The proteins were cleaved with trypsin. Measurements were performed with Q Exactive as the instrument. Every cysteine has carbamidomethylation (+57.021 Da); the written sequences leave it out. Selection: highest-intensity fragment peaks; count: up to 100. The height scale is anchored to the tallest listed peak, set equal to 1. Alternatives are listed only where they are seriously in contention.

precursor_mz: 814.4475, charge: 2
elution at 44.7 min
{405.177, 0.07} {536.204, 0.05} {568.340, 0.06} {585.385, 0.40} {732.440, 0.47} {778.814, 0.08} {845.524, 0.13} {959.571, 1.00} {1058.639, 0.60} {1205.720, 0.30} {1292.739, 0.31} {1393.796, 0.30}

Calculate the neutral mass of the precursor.
1626.880 Da, obtained as 2 × (m/z − 1.00728).

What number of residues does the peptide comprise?
Residues: 14.

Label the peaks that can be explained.
732.440  y(6)
845.524  y(7) +L
959.571  y(8) +N
1058.639  y(9) +V
1205.720  y(10) +F
1292.739  y(11) +S
1393.796  y(12) +T
568.340  y(5)-NH3
405.177  b(4)-H2O

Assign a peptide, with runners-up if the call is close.
1) AYTSFVNLFPLLSR, almost certain, 99%

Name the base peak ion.
The signal at m/z 959.571 is annotated y(8): the last 8 residues (NLFPLLSR), charge 1+.

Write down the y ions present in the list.
y6, y7, y8, y9, y10, y11 and y12.